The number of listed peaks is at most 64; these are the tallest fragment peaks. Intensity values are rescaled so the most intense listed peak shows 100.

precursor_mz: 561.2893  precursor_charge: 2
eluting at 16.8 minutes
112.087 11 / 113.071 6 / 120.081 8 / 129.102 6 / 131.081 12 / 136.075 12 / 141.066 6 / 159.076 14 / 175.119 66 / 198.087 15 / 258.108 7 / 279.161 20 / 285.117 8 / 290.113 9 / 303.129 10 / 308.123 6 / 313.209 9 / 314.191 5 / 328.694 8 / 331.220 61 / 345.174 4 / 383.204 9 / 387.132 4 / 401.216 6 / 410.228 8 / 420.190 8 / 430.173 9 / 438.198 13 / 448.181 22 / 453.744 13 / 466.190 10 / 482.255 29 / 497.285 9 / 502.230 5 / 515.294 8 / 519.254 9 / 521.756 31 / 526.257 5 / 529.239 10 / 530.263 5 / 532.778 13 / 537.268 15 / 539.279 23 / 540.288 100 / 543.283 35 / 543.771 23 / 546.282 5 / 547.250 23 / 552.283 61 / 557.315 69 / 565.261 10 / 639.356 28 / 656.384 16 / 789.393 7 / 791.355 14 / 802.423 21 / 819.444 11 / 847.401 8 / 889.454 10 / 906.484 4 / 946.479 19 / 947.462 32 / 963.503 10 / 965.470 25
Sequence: GTGSYVPERR
Probability correct: 99%
Modified residues: none
Chemical formula: C47H76N16O16
Theoretical neutral mass: 1120.5625 Da
Precursor error: +1.4 ppm
Bonds covered: 8 of 9
Termini: one end was not made by the enzyme
Residues whose order the peaks leave open: P7-E8
Peak assignments:
112.087 11 immonium R-NH3 / 113.071 6 ? / 120.081 8 ? / 129.102 6 ? / 131.081 12 a2 / 136.075 12 immonium Y / 141.066 6 b2-H2O / 159.076 14 b2 / 175.119 66 y1 / 198.087 15 b3-H2O / 258.108 7 ? / 279.161 20 ? / 285.117 8 b4-H2O / 290.113 9 int GSY-H2O / 303.129 10 b4 / 308.123 6 int GSY / 313.209 9 y2-H2O / 314.191 5 y2-NH3 / 328.694 8 y5²⁺ / 331.220 61 y2 / 345.174 4 ? / 383.204 9 int PER / 387.132 4 ? / 401.216 6 y6-H2O²⁺ / 410.228 8 y6²⁺ / 420.190 8 ? / 430.173 9 ? / 438.198 13 a5 / 448.181 22 b5-H2O / 453.744 13 y7²⁺ / 466.190 10 b5 / 482.255 29 y8²⁺ / 497.285 9 ? / 502.230 5 ? / 515.294 8 ? / 519.254 9 ? / 521.756 31 ? / 526.257 5 ? / 529.239 10 ? / 530.263 5 ? / 532.778 13 y9²⁺ / 537.268 15 a6 / 539.279 23 ? / 540.288 100 y4-NH3 / 543.283 35 ? / 543.771 23 ? / 546.282 5 ? / 547.250 23 b6-H2O / 552.283 61 precursor-H2O²⁺ / 557.315 69 y4 / 565.261 10 b6 / 639.356 28 y5-NH3 / 656.384 16 y5 / 789.393 7 ? / 791.355 14 b8 / 802.423 21 y6-NH3 / 819.444 11 y6 / 847.401 8 ? / 889.454 10 y7-NH3 / 906.484 4 y7 / 946.479 19 y8-NH3 / 947.462 32 b9 / 963.503 10 y8 / 965.470 25 ?

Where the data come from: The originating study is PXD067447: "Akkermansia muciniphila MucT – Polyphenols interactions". The sample is from Akkermansia muciniphila ATCC BAA-835. Conditions of this sample: strain: MucT (ATCC BAA-835); material: cells; medium: basal medium; treatment: vehicle control; time: 21 h. Proteins were subjected to digestion with trypsin. MS instrument: Orbitrap Exploris 480 | fragmentation: HCD.